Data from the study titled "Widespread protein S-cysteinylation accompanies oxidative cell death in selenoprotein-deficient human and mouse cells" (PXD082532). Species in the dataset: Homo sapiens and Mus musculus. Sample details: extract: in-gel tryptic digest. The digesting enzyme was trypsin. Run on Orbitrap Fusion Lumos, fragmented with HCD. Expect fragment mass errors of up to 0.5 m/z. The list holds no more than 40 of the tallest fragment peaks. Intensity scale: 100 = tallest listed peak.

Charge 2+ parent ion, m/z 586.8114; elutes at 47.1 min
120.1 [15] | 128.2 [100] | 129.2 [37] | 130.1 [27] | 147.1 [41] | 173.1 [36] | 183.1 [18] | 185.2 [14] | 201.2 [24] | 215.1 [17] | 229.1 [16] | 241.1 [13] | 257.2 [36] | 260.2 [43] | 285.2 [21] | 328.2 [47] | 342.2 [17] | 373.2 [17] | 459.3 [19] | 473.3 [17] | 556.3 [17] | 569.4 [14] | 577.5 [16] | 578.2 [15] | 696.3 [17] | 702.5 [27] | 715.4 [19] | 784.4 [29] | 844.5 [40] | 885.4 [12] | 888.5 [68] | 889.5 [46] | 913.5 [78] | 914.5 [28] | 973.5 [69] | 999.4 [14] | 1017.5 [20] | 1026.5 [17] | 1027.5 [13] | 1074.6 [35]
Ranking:
- [Acetyl]-IEGEGSVLQAK	0.85
Calculated monoisotopic mass: 1171.6085 Da | Error: -0.2 ppm | Intensity explained: 45% | Measured neutral mass: 1171.608 Da | Residues whose order the peaks leave open: G5-V7, L8-A10
Matched peaks:
147.1: y1
459.3: y4
702.5: y7
888.5: y9
1017.5: y10
285.2: b2
342.2: b3
1026.5: b10
201.2: y2-NH3
328.2: y3-H2O
999.4: y10-H2O
696.3: b7-H2O
128.2: a1
257.2: a2
889.5: y9 isotope
1027.5: b10 isotope